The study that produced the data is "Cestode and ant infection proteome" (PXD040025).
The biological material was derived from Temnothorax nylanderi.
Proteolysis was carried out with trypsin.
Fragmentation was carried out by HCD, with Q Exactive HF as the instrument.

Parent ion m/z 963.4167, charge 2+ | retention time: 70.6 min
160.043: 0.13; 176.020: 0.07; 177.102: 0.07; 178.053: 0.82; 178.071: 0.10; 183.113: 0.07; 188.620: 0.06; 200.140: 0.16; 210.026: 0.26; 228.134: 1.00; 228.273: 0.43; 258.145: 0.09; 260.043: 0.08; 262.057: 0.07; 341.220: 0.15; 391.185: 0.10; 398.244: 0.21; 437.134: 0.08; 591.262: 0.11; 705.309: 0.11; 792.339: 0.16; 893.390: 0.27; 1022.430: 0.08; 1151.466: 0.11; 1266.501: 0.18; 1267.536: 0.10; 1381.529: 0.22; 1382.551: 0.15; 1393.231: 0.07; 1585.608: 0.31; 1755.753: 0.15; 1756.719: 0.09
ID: (cam)-LGLGFDDEETSNAEDEK [highly likely, 85%]
Mods: carbamidomethylation on the N-terminus; Elemental formula: C79H120N20O36; Error: +0.7 ppm; Precursor neutral mass: 1924.819 Da; Order taken from the database: A13-E14, D15-K17
Fragment assignments:
m/z 228.134: b_2+
m/z 1585.608: y_14+
m/z 893.390: y_8+
m/z 1381.529: y_12+
m/z 398.244: b_4+
m/z 1266.501: y_11+
m/z 792.339: y_7+
m/z 200.140: a_2+
m/z 1755.753: y_16+
m/z 341.220: b_3+
m/z 705.309: y_6+
m/z 591.262: y_5+
m/z 1151.466: y_10+
m/z 391.185: y_3+
m/z 258.145: y_2-H2O+
m/z 1022.430: y_9+